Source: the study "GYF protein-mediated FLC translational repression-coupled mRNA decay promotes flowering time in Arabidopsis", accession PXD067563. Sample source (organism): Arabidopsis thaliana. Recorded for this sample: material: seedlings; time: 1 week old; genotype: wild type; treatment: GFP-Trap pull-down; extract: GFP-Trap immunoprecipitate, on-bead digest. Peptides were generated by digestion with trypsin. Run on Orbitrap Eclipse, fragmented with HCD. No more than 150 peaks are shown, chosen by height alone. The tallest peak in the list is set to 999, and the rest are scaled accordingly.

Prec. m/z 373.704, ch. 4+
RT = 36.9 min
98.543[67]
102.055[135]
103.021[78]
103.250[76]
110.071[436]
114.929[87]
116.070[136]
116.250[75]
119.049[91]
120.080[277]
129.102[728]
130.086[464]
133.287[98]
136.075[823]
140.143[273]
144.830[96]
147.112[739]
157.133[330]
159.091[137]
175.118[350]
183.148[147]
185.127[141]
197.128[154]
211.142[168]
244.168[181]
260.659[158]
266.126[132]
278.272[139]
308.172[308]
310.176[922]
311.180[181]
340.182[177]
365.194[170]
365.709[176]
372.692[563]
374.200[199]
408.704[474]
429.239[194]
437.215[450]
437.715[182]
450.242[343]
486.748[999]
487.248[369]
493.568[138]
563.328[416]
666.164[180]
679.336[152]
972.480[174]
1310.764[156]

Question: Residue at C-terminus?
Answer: Lysine, symbol K.

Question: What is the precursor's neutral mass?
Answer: The m/z less the proton mass (1.00728), all multiplied by 4, is 1490.787 Da.

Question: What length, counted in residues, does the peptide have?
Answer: Length: 13 residues.

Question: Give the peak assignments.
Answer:
102.055	Imm-E
110.071	Imm-H
129.102	a2
130.086	y1-NH3
136.075	Imm-Y
147.112	y1
157.133	AL-CO internal
183.148	PL-CO internal
185.127	AL internal
211.142	PL internal
260.659	y4 2+
266.126	GHA internal
308.172	b6 2+
310.176	y2
311.180	y2 isotope
365.194	b4
365.709	y6-H2O 2+
429.239	b8 2+
486.748	b9 2+
487.248	b9 2+ isotope
972.480	b9

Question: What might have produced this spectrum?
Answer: {"VGHALHELDPLYK": "99%"}

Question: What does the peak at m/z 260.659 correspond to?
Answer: The signal at m/z 260.659 corresponds to y4 2+, namely the last 4 residues (PLYK), charge 2+.

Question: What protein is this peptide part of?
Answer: Phytanoyl-CoA dioxygenase (PAHX, Q9ZVF6), residues 100 to 112 (not unique: other genes encoding it, 2).

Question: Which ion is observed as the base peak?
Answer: What appears at m/z 486.748 is b9 2+, namely the first 9 residues (VGHALHELD), charge 2+.

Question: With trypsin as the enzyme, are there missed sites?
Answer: No missed sites.